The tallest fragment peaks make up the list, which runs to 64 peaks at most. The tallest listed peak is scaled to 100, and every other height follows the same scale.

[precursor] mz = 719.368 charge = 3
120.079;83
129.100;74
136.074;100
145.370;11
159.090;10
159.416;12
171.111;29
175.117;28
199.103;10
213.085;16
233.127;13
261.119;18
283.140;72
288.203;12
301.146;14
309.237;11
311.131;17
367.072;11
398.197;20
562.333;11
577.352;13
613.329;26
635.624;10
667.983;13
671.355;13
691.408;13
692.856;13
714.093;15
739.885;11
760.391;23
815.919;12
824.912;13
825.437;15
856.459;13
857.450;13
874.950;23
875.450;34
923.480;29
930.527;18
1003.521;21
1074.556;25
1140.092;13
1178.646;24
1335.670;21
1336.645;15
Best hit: YFPTQALNFAFKDYFKR [99%]
Elemental formula: C106H146N24O25
Calculated mass: 2155.0891 Da
Intensity explained: 56%
Observed mass: 2155.082 Da
Order not shown by the fragments: Y1-F2, T4-Q5, A6-L7, N8-F9, K12-D13, Y14-K16
Annotated peaks:
120.079 → immonium F
136.074 → immonium Y
175.117 → y_1
283.140 → a_2
301.146 → int. TQA
311.131 → b_2
398.197 → int. PTQA
613.329 → y_4
760.391 → y_12^2
815.919 → y_13-NH3^2
856.459 → y_6
874.950 → y_14^2
875.450 → y_14^2 iso1
923.480 → y_15^2
1003.521 → y_7
1074.556 → y_8
1335.670 → y_10

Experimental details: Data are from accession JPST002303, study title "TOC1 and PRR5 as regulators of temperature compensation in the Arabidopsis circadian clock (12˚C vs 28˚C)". The sample derives from Arabidopsis thaliana. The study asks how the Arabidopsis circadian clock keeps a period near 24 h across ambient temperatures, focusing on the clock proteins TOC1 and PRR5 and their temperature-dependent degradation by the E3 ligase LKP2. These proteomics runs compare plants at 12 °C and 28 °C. Proteolysis: trypsin. Instrument used: Orbitrap Exploris 480. Fragmentation used: HCD.